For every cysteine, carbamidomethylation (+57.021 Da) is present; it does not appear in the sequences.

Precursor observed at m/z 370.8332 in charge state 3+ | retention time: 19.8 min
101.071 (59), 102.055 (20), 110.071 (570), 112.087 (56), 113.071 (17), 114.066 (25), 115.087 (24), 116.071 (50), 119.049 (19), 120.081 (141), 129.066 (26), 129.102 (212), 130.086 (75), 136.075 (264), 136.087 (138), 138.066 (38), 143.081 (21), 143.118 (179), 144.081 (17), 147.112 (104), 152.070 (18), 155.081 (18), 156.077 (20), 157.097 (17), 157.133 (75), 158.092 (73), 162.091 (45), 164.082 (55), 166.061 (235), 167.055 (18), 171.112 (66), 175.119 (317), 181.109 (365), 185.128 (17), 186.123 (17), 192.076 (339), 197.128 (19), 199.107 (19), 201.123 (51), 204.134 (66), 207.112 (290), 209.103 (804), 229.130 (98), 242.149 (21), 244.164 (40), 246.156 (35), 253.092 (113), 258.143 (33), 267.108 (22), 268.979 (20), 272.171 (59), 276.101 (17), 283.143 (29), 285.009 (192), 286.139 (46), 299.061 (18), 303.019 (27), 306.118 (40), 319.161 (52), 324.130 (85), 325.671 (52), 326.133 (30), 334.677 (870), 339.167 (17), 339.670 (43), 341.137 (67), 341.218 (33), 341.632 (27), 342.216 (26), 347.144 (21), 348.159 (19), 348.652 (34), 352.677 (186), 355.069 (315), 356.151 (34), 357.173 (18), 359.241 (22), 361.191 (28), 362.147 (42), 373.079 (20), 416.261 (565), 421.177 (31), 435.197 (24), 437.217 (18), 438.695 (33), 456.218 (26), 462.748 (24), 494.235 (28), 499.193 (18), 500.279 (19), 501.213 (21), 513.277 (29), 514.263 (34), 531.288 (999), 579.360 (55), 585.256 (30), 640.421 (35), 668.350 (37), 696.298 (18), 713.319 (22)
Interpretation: SFYQEHN[Deamidated]GK - 0.95
PTMs: deamidation on N7
Monoisotopic mass: 1109.4778 Da
Mass error: -0.0 ppm
Share of listed intensity explained: 21%
Bond coverage: 7 of 8
Neutral mass: 1109.478 Da
Explained peaks: imm. Q 101.07 | imm. E 102.06 | imm. H 110.07 | imm. F 120.08 | y1-H2O+ 129.10 | y1-NH3+ 130.09 | imm. Y 136.08 | y1+ 147.11 | y2-H2O+ 186.12 | y2+ 204.13 | a2+ 207.11 | y3+ 319.16 | y6-H2O++ 348.16 | y6-NH3++ 348.65 | y7++ 438.70 | y4+ 456.22 | y5+ 585.26 | y6-NH3+ 696.30 | y6+ 713.32

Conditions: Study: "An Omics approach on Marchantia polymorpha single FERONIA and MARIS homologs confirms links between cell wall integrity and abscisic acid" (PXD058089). Sample: Marchantia polymorpha. Sample conditions: run type: fraction series; material: thallus with rhizoids; pooled conditions: Tak-1, Tak-2, Mpfer-1, Mpmri-1; extract: strong cation exchange fractionation; fraction: SCX fraction 8. The digest was prepared with trypsin. Fragmentation: HCD; instrument: Q Exactive Plus.